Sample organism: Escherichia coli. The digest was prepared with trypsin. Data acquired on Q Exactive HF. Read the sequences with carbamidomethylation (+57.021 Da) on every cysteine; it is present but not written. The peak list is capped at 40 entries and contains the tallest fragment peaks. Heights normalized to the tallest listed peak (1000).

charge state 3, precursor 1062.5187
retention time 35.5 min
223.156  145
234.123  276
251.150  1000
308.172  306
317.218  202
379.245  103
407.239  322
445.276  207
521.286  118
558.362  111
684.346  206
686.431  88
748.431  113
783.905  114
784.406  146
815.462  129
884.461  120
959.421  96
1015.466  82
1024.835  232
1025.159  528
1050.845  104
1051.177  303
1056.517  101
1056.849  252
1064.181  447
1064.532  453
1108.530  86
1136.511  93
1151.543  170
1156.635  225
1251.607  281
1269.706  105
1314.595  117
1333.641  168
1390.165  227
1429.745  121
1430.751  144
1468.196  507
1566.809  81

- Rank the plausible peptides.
  IHGVNYSISSACATSAHCIGNAVEQIQLGK, 99%

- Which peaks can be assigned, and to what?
  317.22 -> y3+, 445.28 -> y4+, 558.36 -> y5+, 686.43 -> y6+, 815.46 -> y7+, 1156.64 -> y11+, 1269.71 -> y12+, 1429.75 -> y13+, 1566.81 -> y14+, 783.91 -> y14++, 1064.53 -> y20++, 1151.54 -> y22++, 1251.61 -> y24++, 1390.17 -> y26++, 1468.20 -> y28++, 251.15 -> b2+, 308.17 -> b3+, 407.24 -> b4+, 521.29 -> b5+, 684.35 -> b6+, 884.46 -> b8+, 1015.47 -> b19++, 1136.51 -> b22++, 1314.60 -> b25++, 223.16 -> a2+, 379.25 -> a4+, 1056.52 -> precursor-H2O+++, 1056.85 -> precursor-NH3+++, 784.41 -> y14++ iso1, 1430.75 -> y13+ iso1

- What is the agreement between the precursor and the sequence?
  The error is -1.6 ppm, given a calculated m/z of 1062.5204.

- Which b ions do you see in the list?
  b2, b3, b4, b5, b6, b8, b19, b22 and b25.

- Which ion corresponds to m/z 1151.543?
  At m/z 1151.543: y22++, corresponding to the last 22 residues (SSACATSAHCIGNAVEQIQLGK), charge 2+.